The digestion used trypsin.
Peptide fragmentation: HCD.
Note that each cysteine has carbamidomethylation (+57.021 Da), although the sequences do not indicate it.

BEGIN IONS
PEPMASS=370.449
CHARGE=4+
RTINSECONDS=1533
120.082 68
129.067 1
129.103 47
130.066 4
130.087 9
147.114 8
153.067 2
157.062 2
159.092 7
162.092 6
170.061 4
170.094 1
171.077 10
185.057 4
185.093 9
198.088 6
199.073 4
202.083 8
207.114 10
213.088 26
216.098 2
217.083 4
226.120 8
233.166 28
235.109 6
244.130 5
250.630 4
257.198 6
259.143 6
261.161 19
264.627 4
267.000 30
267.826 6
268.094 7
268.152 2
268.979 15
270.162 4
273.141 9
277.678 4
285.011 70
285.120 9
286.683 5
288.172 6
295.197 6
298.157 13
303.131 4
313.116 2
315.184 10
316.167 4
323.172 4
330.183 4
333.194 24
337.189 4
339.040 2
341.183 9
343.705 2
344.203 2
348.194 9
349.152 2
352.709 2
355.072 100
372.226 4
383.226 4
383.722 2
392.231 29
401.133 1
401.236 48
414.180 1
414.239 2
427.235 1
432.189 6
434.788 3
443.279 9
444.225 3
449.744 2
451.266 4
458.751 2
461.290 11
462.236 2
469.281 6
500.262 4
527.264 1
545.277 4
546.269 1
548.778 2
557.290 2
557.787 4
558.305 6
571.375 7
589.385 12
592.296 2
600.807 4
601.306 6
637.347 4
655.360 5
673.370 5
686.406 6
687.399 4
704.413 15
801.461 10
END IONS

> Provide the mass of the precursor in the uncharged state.
1477.767 Da, calculated as (m/z − 1.00728) × 4.

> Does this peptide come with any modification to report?
Negative.

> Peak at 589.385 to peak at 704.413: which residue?
The residue mass of aspartate (D) is 115.027, which matches the gap of 115.028.

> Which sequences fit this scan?
IFSNTDPDKKWK
Certainty: 99%

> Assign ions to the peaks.
immonium F	120.082
y_6++	401.236
y_1-H2O	129.103
y_6-H2O++	392.231
a_2	233.166
y_2	333.194
b_2	261.161
y_5	704.413
y_4	589.385
y_3	461.290
y_6	801.461
y_2-H2O	315.184
internal PDK	341.183
y_3-H2O	443.279
internal SNT-H2O	285.120
y_1-NH3	130.087
b_3	348.194
y_1	147.114
immonium W	159.092
y_4-H2O	571.375
y_5-H2O	686.406
internal DKKW	558.305
y_4++	295.197
y_6+++	267.826
y_10-H2O++ iso1	601.306
internal PDKK	469.281
internal PDKKW	655.360
y_4-NH3++	286.683
b_5-H2O	545.277
y_2-NH3	316.167
y_10-H2O++	600.807
internal DKK	372.226
y_9-NH3++	557.787
b_3-H2O	330.183
internal SNT	303.131
b_4-H2O	444.225
b_4	462.236
y_9-H2O++	557.290
y_5++	352.709
y_7-H2O++	449.744
y_7++	458.751
y_5-H2O++	343.705
internal FSN	349.152

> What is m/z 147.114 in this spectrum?
Peak m/z 147.114 -> y_1: the last residue (K), charge 1+.

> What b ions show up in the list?
b2, b3 and b4.

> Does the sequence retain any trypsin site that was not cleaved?
2 missed: after K9 and K10.

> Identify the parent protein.
Endoribonuclease LACTB2 (LACTB2, Q53H82), residues 274 to 285.